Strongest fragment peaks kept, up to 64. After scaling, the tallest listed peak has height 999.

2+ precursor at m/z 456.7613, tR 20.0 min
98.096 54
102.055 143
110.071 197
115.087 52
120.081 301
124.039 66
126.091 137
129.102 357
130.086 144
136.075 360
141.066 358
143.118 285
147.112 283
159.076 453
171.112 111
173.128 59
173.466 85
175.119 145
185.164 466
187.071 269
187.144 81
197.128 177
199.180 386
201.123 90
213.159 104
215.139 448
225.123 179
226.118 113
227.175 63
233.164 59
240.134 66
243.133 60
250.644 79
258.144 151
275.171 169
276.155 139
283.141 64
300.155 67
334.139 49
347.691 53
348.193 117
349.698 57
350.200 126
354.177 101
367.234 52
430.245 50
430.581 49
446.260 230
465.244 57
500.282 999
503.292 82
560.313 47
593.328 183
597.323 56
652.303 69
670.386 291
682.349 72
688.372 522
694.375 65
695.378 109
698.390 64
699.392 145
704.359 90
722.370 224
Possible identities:
1) ELGLPQGAK (confident)
Modifications: none; Elemental formula: C40H69N11O13; Theoretical neutral mass: 911.5076 Da; Mass error: +0.5 ppm; Intensity explained: 34%; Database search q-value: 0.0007; Order taken from the database: E1-L2, P5-Q6, G7-A8
Fragment assignments:
a1	102.055
y1-H2O	129.102
y1-NH3	130.086
y1	147.112
y2-NH3	201.123
a2	215.139
b2-H2O	225.123
b2	243.133
y5(2+)	250.644
y3-NH3	258.144
y3	275.171
int PQG	283.141
b3	300.155
int PQGA	354.177
y5	500.282
y7	670.386

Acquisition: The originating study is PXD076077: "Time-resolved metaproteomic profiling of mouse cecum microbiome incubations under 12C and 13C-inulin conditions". The peptides result from digestion with trypsin. MS2 spectra: HCD, acquired on Orbitrap Fusion.